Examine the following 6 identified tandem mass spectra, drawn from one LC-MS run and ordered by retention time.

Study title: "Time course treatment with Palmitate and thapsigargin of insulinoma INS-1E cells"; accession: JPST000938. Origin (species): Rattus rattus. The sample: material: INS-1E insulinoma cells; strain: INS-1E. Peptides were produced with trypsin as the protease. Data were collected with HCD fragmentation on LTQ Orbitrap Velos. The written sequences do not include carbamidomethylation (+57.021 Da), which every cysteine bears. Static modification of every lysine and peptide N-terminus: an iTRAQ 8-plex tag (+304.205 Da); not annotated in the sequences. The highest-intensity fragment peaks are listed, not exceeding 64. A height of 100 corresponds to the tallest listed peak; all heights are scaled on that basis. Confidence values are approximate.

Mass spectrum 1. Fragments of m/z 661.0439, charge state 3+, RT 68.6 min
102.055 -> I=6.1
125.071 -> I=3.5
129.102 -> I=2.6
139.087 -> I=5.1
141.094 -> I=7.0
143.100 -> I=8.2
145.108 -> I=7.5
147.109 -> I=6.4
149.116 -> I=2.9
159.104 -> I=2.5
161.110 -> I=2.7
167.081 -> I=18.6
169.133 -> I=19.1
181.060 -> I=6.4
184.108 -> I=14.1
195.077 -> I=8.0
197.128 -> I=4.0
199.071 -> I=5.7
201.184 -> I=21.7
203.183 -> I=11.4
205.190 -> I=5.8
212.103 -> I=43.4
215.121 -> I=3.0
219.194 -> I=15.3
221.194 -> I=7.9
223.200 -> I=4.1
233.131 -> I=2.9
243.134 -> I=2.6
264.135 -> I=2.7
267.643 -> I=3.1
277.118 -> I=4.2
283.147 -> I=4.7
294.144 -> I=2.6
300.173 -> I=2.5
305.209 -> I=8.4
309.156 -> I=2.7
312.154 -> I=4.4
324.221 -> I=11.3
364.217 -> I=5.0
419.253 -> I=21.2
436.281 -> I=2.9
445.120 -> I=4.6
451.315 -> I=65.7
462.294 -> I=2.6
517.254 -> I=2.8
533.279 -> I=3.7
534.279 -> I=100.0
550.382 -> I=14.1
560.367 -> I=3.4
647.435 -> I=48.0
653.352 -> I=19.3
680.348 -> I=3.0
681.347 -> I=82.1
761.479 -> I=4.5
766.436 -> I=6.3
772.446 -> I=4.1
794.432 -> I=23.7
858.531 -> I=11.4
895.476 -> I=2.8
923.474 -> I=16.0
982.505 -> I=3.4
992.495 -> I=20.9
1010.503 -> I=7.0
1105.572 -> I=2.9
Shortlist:
1. NDFIESLPNPVK (0.99)
Peak annotations:
102.055 -> I=6.1 "imm(E)"
125.071 -> I=3.5 "n/a"
129.102 -> I=2.6 "n/a"
139.087 -> I=5.1 "n/a"
141.094 -> I=7.0 "n/a"
143.100 -> I=8.2 "n/a"
145.108 -> I=7.5 "n/a"
147.109 -> I=6.4 "n/a"
149.116 -> I=2.9 "n/a"
159.104 -> I=2.5 "n/a"
161.110 -> I=2.7 "n/a"
167.081 -> I=18.6 "n/a"
169.133 -> I=19.1 "int PV-CO"
181.060 -> I=6.4 "n/a"
184.108 -> I=14.1 "int PN-CO"
195.077 -> I=8.0 "n/a"
197.128 -> I=4.0 "int PV"
199.071 -> I=5.7 "n/a"
201.184 -> I=21.7 "n/a"
203.183 -> I=11.4 "n/a"
205.190 -> I=5.8 "n/a"
212.103 -> I=43.4 "int PN"
215.121 -> I=3.0 "n/a"
219.194 -> I=15.3 "n/a"
221.194 -> I=7.9 "n/a"
223.200 -> I=4.1 "n/a"
233.131 -> I=2.9 "n/a"
243.134 -> I=2.6 "int IE"
264.135 -> I=2.7 "n/a"
267.643 -> I=3.1 "n/a"
277.118 -> I=4.2 "n/a"
283.147 -> I=4.7 "n/a"
294.144 -> I=2.6 "n/a"
300.173 -> I=2.5 "n/a"
305.209 -> I=8.4 "tag ion"
309.156 -> I=2.7 "int PNP"
312.154 -> I=4.4 "n/a"
324.221 -> I=11.3 "y3++"
364.217 -> I=5.0 "n/a"
419.253 -> I=21.2 "b1"
436.281 -> I=2.9 "n/a"
445.120 -> I=4.6 "n/a"
451.315 -> I=65.7 "y1"
462.294 -> I=2.6 "n/a"
517.254 -> I=2.8 "b2-NH3"
533.279 -> I=3.7 "n/a"
534.279 -> I=100.0 "b2"
550.382 -> I=14.1 "y2"
560.367 -> I=3.4 "n/a"
647.435 -> I=48.0 "y3"
653.352 -> I=19.3 "a3"
680.348 -> I=3.0 "n/a"
681.347 -> I=82.1 "b3"
761.479 -> I=4.5 "y4"
766.436 -> I=6.3 "a4"
772.446 -> I=4.1 "n/a"
794.432 -> I=23.7 "b4"
858.531 -> I=11.4 "y5"
895.476 -> I=2.8 "a5"
923.474 -> I=16.0 "b5"
982.505 -> I=3.4 "a6"
992.495 -> I=20.9 "b6-H2O"
1010.503 -> I=7.0 "b6"
1105.572 -> I=2.9 "b7-H2O"

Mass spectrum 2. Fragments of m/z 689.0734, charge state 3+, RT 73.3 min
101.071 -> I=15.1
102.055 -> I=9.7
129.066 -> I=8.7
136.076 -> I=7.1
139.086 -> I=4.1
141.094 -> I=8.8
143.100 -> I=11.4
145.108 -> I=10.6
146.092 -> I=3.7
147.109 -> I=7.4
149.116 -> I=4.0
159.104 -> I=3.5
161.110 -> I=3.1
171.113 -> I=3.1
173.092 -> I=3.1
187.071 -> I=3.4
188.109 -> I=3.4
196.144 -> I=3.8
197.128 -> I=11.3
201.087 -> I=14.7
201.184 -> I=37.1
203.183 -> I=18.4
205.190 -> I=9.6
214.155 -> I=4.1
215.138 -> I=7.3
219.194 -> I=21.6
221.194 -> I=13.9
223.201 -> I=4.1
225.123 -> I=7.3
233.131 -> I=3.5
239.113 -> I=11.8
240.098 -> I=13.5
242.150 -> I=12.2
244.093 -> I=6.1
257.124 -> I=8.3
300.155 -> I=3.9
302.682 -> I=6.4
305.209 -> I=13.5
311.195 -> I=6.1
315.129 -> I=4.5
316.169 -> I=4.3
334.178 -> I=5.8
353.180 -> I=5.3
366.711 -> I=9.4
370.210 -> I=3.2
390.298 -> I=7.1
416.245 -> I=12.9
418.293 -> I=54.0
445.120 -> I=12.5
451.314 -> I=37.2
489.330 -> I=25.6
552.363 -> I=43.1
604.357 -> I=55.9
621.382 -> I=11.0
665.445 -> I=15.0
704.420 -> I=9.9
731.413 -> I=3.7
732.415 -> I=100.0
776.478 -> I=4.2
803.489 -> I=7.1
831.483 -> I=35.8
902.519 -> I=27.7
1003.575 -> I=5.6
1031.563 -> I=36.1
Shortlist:
1. LADQVAEIQQLTK (0.99)
Peak annotations:
101.071 -> I=15.1 "imm(Q)"
102.055 -> I=9.7 "imm(E)"
129.066 -> I=8.7 "n/a"
136.076 -> I=7.1 "n/a"
139.086 -> I=4.1 "n/a"
141.094 -> I=8.8 "n/a"
143.100 -> I=11.4 "n/a"
145.108 -> I=10.6 "n/a"
146.092 -> I=3.7 "n/a"
147.109 -> I=7.4 "n/a"
149.116 -> I=4.0 "n/a"
159.104 -> I=3.5 "n/a"
161.110 -> I=3.1 "n/a"
171.113 -> I=3.1 "int VA"
173.092 -> I=3.1 "int AE-CO"
187.071 -> I=3.4 "int AD"
188.109 -> I=3.4 "n/a"
196.144 -> I=3.8 "n/a"
197.128 -> I=11.3 "int LT-H2O"
201.087 -> I=14.7 "int AE"
201.184 -> I=37.1 "n/a"
203.183 -> I=18.4 "n/a"
205.190 -> I=9.6 "n/a"
214.155 -> I=4.1 "int IQ-CO"
215.138 -> I=7.3 "int LT"
219.194 -> I=21.6 "n/a"
221.194 -> I=13.9 "n/a"
223.201 -> I=4.1 "n/a"
225.123 -> I=7.3 "n/a"
233.131 -> I=3.5 "n/a"
239.113 -> I=11.8 "n/a"
240.098 -> I=13.5 "n/a"
242.150 -> I=12.2 "int IQ"
244.093 -> I=6.1 "int DQ"
257.124 -> I=8.3 "int QQ"
300.155 -> I=3.9 "int VAE"
302.682 -> I=6.4 "n/a"
305.209 -> I=13.5 "tag ion"
311.195 -> I=6.1 "n/a"
315.129 -> I=4.5 "int ADQ"
316.169 -> I=4.3 "n/a"
334.178 -> I=5.8 "n/a"
353.180 -> I=5.3 "n/a"
366.711 -> I=9.4 "n/a"
370.210 -> I=3.2 "int IQQ"
390.298 -> I=7.1 "a1"
416.245 -> I=12.9 "n/a"
418.293 -> I=54.0 "b1"
445.120 -> I=12.5 "n/a"
451.314 -> I=37.2 "y1"
489.330 -> I=25.6 "b2"
552.363 -> I=43.1 "y2"
604.357 -> I=55.9 "b3"
621.382 -> I=11.0 "n/a"
665.445 -> I=15.0 "y3"
704.420 -> I=9.9 "a4"
731.413 -> I=3.7 "n/a"
732.415 -> I=100.0 "b4"
776.478 -> I=4.2 "y4-NH3"
803.489 -> I=7.1 "a5"
831.483 -> I=35.8 "b5"
902.519 -> I=27.7 "b6"
1003.575 -> I=5.6 "a7"
1031.563 -> I=36.1 "b7"

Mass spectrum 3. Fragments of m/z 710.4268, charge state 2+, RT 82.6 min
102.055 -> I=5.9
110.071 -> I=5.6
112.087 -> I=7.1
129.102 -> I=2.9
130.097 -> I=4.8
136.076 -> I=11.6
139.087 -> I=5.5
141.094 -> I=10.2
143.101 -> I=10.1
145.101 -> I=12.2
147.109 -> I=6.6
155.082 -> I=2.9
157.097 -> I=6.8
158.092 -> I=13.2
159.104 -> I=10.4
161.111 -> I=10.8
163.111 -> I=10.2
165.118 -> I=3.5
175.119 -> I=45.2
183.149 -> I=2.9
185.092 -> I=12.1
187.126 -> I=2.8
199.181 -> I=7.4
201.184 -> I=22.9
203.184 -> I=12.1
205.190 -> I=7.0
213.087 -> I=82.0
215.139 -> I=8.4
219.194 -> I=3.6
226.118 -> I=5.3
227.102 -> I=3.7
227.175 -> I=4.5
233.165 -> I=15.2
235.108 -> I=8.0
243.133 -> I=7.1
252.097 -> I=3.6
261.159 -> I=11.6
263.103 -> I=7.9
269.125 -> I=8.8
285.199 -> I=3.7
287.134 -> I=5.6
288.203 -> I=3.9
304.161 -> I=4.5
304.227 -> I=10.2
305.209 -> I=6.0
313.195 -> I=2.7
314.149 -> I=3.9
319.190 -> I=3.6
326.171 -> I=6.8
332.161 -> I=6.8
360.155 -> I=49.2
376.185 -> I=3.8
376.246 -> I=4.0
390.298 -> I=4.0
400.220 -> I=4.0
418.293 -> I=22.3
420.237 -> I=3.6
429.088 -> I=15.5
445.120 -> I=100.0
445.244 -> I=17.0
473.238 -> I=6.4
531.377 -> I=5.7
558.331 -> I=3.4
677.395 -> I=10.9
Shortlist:
1. LLPDFLLER (0.99)
Peak annotations:
102.055 -> I=5.9 "imm(E)"
110.071 -> I=5.6 "n/a"
112.087 -> I=7.1 "imm(R-NH3)"
129.102 -> I=2.9 "n/a"
130.097 -> I=4.8 "n/a"
136.076 -> I=11.6 "n/a"
139.087 -> I=5.5 "n/a"
141.094 -> I=10.2 "n/a"
143.101 -> I=10.1 "n/a"
145.101 -> I=12.2 "n/a"
147.109 -> I=6.6 "n/a"
155.082 -> I=2.9 "n/a"
157.097 -> I=6.8 "n/a"
158.092 -> I=13.2 "y1-NH3"
159.104 -> I=10.4 "n/a"
161.111 -> I=10.8 "n/a"
163.111 -> I=10.2 "n/a"
165.118 -> I=3.5 "n/a"
175.119 -> I=45.2 "y1"
183.149 -> I=2.9 "n/a"
185.092 -> I=12.1 "n/a"
187.126 -> I=2.8 "n/a"
199.181 -> I=7.4 "n/a"
201.184 -> I=22.9 "n/a"
203.184 -> I=12.1 "n/a"
205.190 -> I=7.0 "n/a"
213.087 -> I=82.0 "n/a"
215.139 -> I=8.4 "n/a"
219.194 -> I=3.6 "n/a"
226.118 -> I=5.3 "n/a"
227.102 -> I=3.7 "n/a"
227.175 -> I=4.5 "n/a"
233.165 -> I=15.2 "n/a"
235.108 -> I=8.0 "n/a"
243.133 -> I=7.1 "n/a"
252.097 -> I=3.6 "n/a"
261.159 -> I=11.6 "n/a"
263.103 -> I=7.9 "n/a"
269.125 -> I=8.8 "n/a"
285.199 -> I=3.7 "n/a"
287.134 -> I=5.6 "y2-NH3"
288.203 -> I=3.9 "n/a"
304.161 -> I=4.5 "y2"
304.227 -> I=10.2 "n/a"
305.209 -> I=6.0 "tag ion"
313.195 -> I=2.7 "n/a"
314.149 -> I=3.9 "n/a"
319.190 -> I=3.6 "n/a"
326.171 -> I=6.8 "n/a"
332.161 -> I=6.8 "n/a"
360.155 -> I=49.2 "n/a"
376.185 -> I=3.8 "n/a"
376.246 -> I=4.0 "n/a"
390.298 -> I=4.0 "a1"
400.220 -> I=4.0 "y3-NH3"
418.293 -> I=22.3 "b1"
420.237 -> I=3.6 "n/a"
429.088 -> I=15.5 "n/a"
445.120 -> I=100.0 "n/a"
445.244 -> I=17.0 "y7++"
473.238 -> I=6.4 "n/a"
531.377 -> I=5.7 "b2"
558.331 -> I=3.4 "n/a"
677.395 -> I=10.9 "y5"

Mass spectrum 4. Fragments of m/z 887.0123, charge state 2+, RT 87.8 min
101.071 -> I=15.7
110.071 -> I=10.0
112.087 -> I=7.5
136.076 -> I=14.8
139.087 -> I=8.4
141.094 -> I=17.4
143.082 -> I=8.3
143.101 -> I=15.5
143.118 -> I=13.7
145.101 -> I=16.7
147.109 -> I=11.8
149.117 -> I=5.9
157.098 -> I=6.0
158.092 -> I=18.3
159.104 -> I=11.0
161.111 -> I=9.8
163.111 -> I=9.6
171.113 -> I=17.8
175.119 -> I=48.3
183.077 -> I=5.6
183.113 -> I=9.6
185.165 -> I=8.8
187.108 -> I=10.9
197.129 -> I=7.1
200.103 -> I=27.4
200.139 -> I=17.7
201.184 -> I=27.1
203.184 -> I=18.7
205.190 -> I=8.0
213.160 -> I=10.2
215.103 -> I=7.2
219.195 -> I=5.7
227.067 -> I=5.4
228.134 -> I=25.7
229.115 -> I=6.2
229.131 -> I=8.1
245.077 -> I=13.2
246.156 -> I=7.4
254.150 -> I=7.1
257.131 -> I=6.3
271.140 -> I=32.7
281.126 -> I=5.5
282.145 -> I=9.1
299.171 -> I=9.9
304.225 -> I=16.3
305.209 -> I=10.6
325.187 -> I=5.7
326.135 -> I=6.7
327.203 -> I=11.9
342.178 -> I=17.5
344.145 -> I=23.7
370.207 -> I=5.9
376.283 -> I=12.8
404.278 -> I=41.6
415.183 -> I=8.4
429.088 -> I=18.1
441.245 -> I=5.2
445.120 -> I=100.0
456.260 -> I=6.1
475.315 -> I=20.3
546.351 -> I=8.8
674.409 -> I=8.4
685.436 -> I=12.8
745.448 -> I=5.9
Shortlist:
1. VAAQAVEDVLNIAR (0.99)
Peak annotations:
101.071 -> I=15.7 "imm(Q)"
110.071 -> I=10.0 "n/a"
112.087 -> I=7.5 "imm(R-NH3)"
136.076 -> I=14.8 "n/a"
139.087 -> I=8.4 "n/a"
141.094 -> I=17.4 "n/a"
143.082 -> I=8.3 "n/a"
143.101 -> I=15.5 "n/a"
143.118 -> I=13.7 "n/a"
145.101 -> I=16.7 "n/a"
147.109 -> I=11.8 "n/a"
149.117 -> I=5.9 "n/a"
157.098 -> I=6.0 "n/a"
158.092 -> I=18.3 "y1-NH3"
159.104 -> I=11.0 "n/a"
161.111 -> I=9.8 "n/a"
163.111 -> I=9.6 "n/a"
171.113 -> I=17.8 "n/a"
175.119 -> I=48.3 "y1"
183.077 -> I=5.6 "n/a"
183.113 -> I=9.6 "n/a"
185.165 -> I=8.8 "n/a"
187.108 -> I=10.9 "n/a"
197.129 -> I=7.1 "n/a"
200.103 -> I=27.4 "n/a"
200.139 -> I=17.7 "n/a"
201.184 -> I=27.1 "n/a"
203.184 -> I=18.7 "n/a"
205.190 -> I=8.0 "n/a"
213.160 -> I=10.2 "n/a"
215.103 -> I=7.2 "n/a"
219.195 -> I=5.7 "n/a"
227.067 -> I=5.4 "n/a"
228.134 -> I=25.7 "n/a"
229.115 -> I=6.2 "n/a"
229.131 -> I=8.1 "y2-NH3"
245.077 -> I=13.2 "n/a"
246.156 -> I=7.4 "y2"
254.150 -> I=7.1 "n/a"
257.131 -> I=6.3 "n/a"
271.140 -> I=32.7 "int AAQ"
281.126 -> I=5.5 "n/a"
282.145 -> I=9.1 "n/a"
299.171 -> I=9.9 "int QAV"
304.225 -> I=16.3 "n/a"
305.209 -> I=10.6 "tag ion"
325.187 -> I=5.7 "n/a"
326.135 -> I=6.7 "int VED-H2O"
327.203 -> I=11.9 "int VLN"
342.178 -> I=17.5 "int AAQA"
344.145 -> I=23.7 "int VED"
370.207 -> I=5.9 "int AQAV"
376.283 -> I=12.8 "a1"
404.278 -> I=41.6 "b1"
415.183 -> I=8.4 "int AVED"
429.088 -> I=18.1 "n/a"
441.245 -> I=5.2 "n/a"
445.120 -> I=100.0 "n/a"
456.260 -> I=6.1 "y4-NH3"
475.315 -> I=20.3 "b2"
546.351 -> I=8.8 "b3"
674.409 -> I=8.4 "b4"
685.436 -> I=12.8 "y6"
745.448 -> I=5.9 "b5"

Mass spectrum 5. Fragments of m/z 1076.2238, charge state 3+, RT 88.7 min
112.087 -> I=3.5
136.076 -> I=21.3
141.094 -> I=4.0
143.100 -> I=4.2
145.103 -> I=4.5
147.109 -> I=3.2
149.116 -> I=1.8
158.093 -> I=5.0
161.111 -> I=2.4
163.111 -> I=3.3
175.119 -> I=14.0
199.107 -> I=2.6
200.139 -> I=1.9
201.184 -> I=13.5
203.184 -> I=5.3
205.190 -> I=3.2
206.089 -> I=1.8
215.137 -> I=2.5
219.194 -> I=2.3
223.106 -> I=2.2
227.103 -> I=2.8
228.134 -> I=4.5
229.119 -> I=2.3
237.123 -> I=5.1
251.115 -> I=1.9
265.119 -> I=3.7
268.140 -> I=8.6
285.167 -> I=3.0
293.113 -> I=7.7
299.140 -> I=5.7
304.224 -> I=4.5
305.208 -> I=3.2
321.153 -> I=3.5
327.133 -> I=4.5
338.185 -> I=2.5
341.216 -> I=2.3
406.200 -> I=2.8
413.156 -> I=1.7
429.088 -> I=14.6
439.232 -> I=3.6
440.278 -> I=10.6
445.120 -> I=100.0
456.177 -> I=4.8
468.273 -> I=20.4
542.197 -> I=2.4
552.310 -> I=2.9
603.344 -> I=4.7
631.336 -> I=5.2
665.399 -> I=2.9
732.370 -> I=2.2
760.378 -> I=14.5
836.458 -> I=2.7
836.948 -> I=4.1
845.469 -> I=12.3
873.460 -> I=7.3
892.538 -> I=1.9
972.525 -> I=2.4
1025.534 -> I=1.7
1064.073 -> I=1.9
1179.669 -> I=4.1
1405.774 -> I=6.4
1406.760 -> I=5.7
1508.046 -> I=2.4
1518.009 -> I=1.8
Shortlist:
1. YYELVESYADQRPESSLLNLITYR (0.99)
Peak annotations:
112.087 -> I=3.5 "imm(R-NH3)"
136.076 -> I=21.3 "imm(Y)"
141.094 -> I=4.0 "n/a"
143.100 -> I=4.2 "n/a"
145.103 -> I=4.5 "n/a"
147.109 -> I=3.2 "n/a"
149.116 -> I=1.8 "n/a"
158.093 -> I=5.0 "y1-NH3"
161.111 -> I=2.4 "n/a"
163.111 -> I=3.3 "n/a"
175.119 -> I=14.0 "y1"
199.107 -> I=2.6 "n/a"
200.139 -> I=1.9 "n/a"
201.184 -> I=13.5 "n/a"
203.184 -> I=5.3 "n/a"
205.190 -> I=3.2 "n/a"
206.089 -> I=1.8 "n/a"
215.137 -> I=2.5 "n/a"
219.194 -> I=2.3 "n/a"
223.106 -> I=2.2 "n/a"
227.103 -> I=2.8 "n/a"
228.134 -> I=4.5 "n/a"
229.119 -> I=2.3 "n/a"
237.123 -> I=5.1 "n/a"
251.115 -> I=1.9 "n/a"
265.119 -> I=3.7 "n/a"
268.140 -> I=8.6 "y4-NH3++"
285.167 -> I=3.0 "n/a"
293.113 -> I=7.7 "n/a"
299.140 -> I=5.7 "n/a"
304.224 -> I=4.5 "n/a"
305.208 -> I=3.2 "tag ion"
321.153 -> I=3.5 "y2-NH3"
327.133 -> I=4.5 "n/a"
338.185 -> I=2.5 "y2"
341.216 -> I=2.3 "int LLN"
406.200 -> I=2.8 "int YEL"
413.156 -> I=1.7 "n/a"
429.088 -> I=14.6 "n/a"
439.232 -> I=3.6 "y3"
440.278 -> I=10.6 "a1"
445.120 -> I=100.0 "n/a"
456.177 -> I=4.8 "n/a"
468.273 -> I=20.4 "b1"
542.197 -> I=2.4 "n/a"
552.310 -> I=2.9 "y4"
603.344 -> I=4.7 "a2"
631.336 -> I=5.2 "b2"
665.399 -> I=2.9 "y5"
732.370 -> I=2.2 "a3"
760.378 -> I=14.5 "b3"
836.458 -> I=2.7 "y14-H2O++"
836.948 -> I=4.1 "y14-NH3++"
845.469 -> I=12.3 "y14++"
873.460 -> I=7.3 "b4"
892.538 -> I=1.9 "y7"
972.525 -> I=2.4 "b5"
1025.534 -> I=1.7 "n/a"
1064.073 -> I=1.9 "n/a"
1179.669 -> I=4.1 "y10"
1405.774 -> I=6.4 "y12"
1406.760 -> I=5.7 "y12 M+1"
1508.046 -> I=2.4 "n/a"
1518.009 -> I=1.8 "n/a"

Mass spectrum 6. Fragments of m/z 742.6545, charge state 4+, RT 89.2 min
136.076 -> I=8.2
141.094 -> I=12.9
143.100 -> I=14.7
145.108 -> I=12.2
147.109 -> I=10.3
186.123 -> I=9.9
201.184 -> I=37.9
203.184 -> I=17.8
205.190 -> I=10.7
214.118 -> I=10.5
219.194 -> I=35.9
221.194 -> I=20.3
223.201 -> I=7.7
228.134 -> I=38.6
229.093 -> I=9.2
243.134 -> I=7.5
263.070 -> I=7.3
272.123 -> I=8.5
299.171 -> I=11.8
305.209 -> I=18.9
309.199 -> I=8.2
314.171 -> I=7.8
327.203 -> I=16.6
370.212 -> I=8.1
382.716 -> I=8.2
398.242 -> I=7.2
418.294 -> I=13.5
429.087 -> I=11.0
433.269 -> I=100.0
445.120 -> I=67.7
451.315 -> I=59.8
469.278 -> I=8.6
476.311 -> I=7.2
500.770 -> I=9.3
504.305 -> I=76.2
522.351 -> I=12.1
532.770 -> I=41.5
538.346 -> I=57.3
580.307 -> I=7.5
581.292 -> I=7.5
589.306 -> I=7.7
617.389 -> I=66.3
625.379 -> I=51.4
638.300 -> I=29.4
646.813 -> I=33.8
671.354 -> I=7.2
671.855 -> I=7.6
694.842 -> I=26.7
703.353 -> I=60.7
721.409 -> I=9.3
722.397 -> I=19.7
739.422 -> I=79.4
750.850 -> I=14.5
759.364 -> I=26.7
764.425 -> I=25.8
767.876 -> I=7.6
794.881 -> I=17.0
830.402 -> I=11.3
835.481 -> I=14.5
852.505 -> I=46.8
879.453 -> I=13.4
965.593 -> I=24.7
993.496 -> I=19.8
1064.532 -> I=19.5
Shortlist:
1. QALM[Oxidation]DNANNLEAALNVLLNSSK (0.99)
Peak annotations:
136.076 -> I=8.2 "n/a"
141.094 -> I=12.9 "n/a"
143.100 -> I=14.7 "n/a"
145.108 -> I=12.2 "n/a"
147.109 -> I=10.3 "n/a"
186.123 -> I=9.9 "int NV-CO"
201.184 -> I=37.9 "n/a"
203.184 -> I=17.8 "n/a"
205.190 -> I=10.7 "n/a"
214.118 -> I=10.5 "int NV"
219.194 -> I=35.9 "n/a"
221.194 -> I=20.3 "n/a"
223.201 -> I=7.7 "n/a"
228.134 -> I=38.6 "int NL"
229.093 -> I=9.2 "int NN"
243.134 -> I=7.5 "int LE"
263.070 -> I=7.3 "int M[Oxidation]D"
272.123 -> I=8.5 "int EAA"
299.171 -> I=11.8 "int ALN"
305.209 -> I=18.9 "tag ion"
309.199 -> I=8.2 "n/a"
314.171 -> I=7.8 "int LEA"
327.203 -> I=16.6 "int LNV"
370.212 -> I=8.1 "y4++"
382.716 -> I=8.2 "n/a"
398.242 -> I=7.2 "int ALNV"
418.294 -> I=13.5 "n/a"
429.087 -> I=11.0 "n/a"
433.269 -> I=100.0 "b1"
445.120 -> I=67.7 "n/a"
451.315 -> I=59.8 "y1"
469.278 -> I=8.6 "n/a"
476.311 -> I=7.2 "a2"
500.770 -> I=9.3 "n/a"
504.305 -> I=76.2 "b2"
522.351 -> I=12.1 "n/a"
532.770 -> I=41.5 "n/a"
538.346 -> I=57.3 "y2"
580.307 -> I=7.5 "n/a"
581.292 -> I=7.5 "n/a"
589.306 -> I=7.7 "n/a"
617.389 -> I=66.3 "b3"
625.379 -> I=51.4 "y3"
638.300 -> I=29.4 "n/a"
646.813 -> I=33.8 "n/a"
671.354 -> I=7.2 "n/a"
671.855 -> I=7.6 "n/a"
694.842 -> I=26.7 "n/a"
703.353 -> I=60.7 "n/a"
721.409 -> I=9.3 "y4-H2O"
722.397 -> I=19.7 "y4-NH3"
739.422 -> I=79.4 "y4"
750.850 -> I=14.5 "n/a"
759.364 -> I=26.7 "n/a"
764.425 -> I=25.8 "b4"
767.876 -> I=7.6 "n/a"
794.881 -> I=17.0 "n/a"
830.402 -> I=11.3 "n/a"
835.481 -> I=14.5 "y5-NH3"
852.505 -> I=46.8 "y5"
879.453 -> I=13.4 "b5"
965.593 -> I=24.7 "y6"
993.496 -> I=19.8 "b6"
1064.532 -> I=19.5 "b7"